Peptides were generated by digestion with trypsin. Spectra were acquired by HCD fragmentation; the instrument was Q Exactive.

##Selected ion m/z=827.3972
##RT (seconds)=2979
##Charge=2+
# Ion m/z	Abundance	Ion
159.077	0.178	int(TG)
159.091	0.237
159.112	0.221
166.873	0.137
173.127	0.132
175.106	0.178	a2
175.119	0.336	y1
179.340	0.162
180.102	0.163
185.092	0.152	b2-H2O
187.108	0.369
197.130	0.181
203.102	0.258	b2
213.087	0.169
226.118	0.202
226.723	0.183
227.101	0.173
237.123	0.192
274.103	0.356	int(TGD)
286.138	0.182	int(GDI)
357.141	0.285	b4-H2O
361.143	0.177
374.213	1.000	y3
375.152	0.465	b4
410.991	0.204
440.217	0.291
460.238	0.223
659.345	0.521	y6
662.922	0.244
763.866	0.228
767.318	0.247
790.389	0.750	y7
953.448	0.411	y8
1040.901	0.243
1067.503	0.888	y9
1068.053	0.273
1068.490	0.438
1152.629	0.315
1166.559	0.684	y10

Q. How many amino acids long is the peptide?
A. Length: 15 residues.

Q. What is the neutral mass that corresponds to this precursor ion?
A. Take the m/z, subtract 1.00728, multiply what remains by 2, and you get 1652.780 Da.

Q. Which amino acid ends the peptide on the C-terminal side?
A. Arginine, R.

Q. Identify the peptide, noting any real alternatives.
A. TTGDIVNYMAVDAQR, probability 0.99